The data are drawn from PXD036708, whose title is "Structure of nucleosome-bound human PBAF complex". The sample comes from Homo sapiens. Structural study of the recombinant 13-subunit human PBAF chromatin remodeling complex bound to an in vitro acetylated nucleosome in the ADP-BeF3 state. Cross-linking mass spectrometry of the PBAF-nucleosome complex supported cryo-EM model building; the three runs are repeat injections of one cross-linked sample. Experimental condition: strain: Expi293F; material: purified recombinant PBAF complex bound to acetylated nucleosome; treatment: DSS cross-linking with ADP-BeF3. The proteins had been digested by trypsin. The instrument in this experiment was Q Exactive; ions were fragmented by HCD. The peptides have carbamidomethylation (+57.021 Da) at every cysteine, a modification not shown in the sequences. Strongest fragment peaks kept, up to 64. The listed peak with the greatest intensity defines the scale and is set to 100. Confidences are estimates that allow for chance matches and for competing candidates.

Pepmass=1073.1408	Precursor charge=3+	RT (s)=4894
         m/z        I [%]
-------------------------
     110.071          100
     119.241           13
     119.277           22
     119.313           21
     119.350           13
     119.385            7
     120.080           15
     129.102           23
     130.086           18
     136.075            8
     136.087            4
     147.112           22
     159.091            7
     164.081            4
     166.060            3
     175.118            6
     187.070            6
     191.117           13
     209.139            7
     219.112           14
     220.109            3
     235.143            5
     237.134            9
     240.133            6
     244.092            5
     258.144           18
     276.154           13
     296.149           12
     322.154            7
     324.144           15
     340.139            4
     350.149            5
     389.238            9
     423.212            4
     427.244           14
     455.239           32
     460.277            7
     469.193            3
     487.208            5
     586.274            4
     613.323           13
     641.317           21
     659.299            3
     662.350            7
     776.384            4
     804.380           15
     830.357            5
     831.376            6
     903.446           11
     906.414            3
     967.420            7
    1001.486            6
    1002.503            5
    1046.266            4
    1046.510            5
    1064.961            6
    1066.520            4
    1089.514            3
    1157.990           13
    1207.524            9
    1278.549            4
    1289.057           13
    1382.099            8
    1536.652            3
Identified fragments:
- immonium H, 110.071
- immonium F, 120.080
- y1-H2O, 129.102
- y1-NH3, 130.086
- immonium Y, 136.075
- y1, 147.112
- immonium W, 159.091
- internal GE, 187.070
- a2, 191.117
- internal VH-CO, 209.139
- b2, 219.112
- internal VH, 237.134
- internal GEG, 244.092
- y2-H2O, 258.144
- y2, 276.154
- internal HW-CO, 296.149
- internal WY-CO, 322.154
- internal HW, 324.144
- internal WY, 350.149
- y3, 389.238
- internal VHW, 423.212
- a4, 427.244
- b4, 455.239
- y4, 460.277
- internal HWY, 487.208
- internal VHWY, 586.274
- a5, 613.323
- b5, 641.317
- y6, 662.350
- a6, 776.384
- b6, 804.380
- b7, 903.446
- y8, 906.414
- y25+++, 967.420
- y19++, 1064.961
- b9, 1089.514
- y21++, 1157.990
- y22++, 1207.524
- b22++, 1278.549
- y23++, 1289.057
- y24++, 1382.099
Possible identities:
- AFVHWYVGEGMEEGEFSEAREDMAALEK (good, 90%)
Modifications: none | Formula: C142H205N35O47S2 | Calculated mass: 3216.4169 Da | Precursor error: -5.1 ppm | Bond coverage: 13 of 27